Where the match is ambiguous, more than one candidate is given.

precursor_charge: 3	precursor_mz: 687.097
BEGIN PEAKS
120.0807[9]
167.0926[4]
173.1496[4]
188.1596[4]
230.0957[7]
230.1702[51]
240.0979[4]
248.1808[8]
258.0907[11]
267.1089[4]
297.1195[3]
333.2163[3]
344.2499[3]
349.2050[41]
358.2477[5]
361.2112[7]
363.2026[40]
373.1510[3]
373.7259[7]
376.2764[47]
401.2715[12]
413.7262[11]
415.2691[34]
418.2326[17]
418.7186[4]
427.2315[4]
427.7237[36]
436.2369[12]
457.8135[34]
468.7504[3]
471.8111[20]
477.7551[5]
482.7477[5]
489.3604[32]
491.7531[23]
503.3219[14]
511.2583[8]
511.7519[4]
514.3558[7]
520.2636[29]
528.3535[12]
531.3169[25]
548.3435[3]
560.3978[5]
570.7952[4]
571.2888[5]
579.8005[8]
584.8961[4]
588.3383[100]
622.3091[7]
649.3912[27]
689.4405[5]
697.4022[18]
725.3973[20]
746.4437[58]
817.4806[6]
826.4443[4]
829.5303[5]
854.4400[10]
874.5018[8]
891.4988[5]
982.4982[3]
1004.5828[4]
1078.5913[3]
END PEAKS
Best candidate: (tmt)-K(tmt)QNLILSDEAIK(tmt) - almost certain, 99%
Chemical formula: C84[13C]12H166N19[15N]3O26
Bond coverage: 9 of 11
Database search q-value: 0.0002
Residues the ladder does not order: K1-Q2, S7-D8
Fragment annotation:
- 230.1702: whole tag
- 358.2477: b2²⁺
- 376.2764: y1
- 415.2691: b3²⁺
- 471.8111: b4²⁺
- 489.3604: y2
- 528.3535: b5²⁺
- 560.3978: y3
- 584.8961: b6²⁺
- 689.4405: y4
- 829.5303: b3
- 891.4988: y6
- 1004.5828: y7

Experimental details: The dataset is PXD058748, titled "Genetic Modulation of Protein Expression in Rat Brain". The specimen is from Rattus norvegicus. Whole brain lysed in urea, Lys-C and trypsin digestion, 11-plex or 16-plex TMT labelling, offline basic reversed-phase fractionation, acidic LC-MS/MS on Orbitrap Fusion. Recorded for this sample: material: whole brain. Enzymatic digestion was performed using trypsin. Spectra were recorded on Orbitrap Fusion using HCD fragmentation.